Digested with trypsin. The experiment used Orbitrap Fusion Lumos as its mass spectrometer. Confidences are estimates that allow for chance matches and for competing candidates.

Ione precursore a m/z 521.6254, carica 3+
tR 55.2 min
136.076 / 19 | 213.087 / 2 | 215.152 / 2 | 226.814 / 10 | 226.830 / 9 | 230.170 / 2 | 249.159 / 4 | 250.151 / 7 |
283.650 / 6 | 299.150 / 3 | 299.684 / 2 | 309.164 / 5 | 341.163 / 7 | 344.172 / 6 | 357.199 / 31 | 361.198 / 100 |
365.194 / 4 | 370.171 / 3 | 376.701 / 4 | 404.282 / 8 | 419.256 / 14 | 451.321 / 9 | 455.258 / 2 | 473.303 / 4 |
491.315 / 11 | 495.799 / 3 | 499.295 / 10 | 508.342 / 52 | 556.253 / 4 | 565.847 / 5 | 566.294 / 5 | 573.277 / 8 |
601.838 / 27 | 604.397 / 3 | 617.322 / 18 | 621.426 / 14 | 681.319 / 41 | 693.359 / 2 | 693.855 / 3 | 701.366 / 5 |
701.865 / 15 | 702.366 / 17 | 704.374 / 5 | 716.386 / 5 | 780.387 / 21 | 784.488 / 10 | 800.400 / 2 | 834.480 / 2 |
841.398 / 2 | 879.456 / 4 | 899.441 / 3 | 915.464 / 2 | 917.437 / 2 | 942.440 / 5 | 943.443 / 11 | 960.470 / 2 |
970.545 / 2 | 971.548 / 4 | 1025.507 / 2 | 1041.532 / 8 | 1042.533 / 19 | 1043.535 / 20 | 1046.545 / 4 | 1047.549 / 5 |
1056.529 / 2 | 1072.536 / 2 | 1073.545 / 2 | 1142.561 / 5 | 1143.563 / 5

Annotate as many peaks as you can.
ion	m/z
y2-NH3	344.172
y2	361.198
y5²⁺	365.194
b1	404.282
b2-H2O	473.303
b2	491.315
b6²⁺	495.799
y4-NH3	556.253
y4	573.277
b8²⁺	601.838
b3	604.397
b5	834.480
y6-NH3	841.398
y7-NH3	942.440
y9-NH3	1142.561
y9-NH3 M+1	1143.563

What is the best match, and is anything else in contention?
(tmtpro)-VSITERPDWR
Probability correct: 99%

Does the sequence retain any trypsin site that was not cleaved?
None present.

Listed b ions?
b1, b2, b3, b5, b6 and b8.

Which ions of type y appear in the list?
y2, y4 and y5.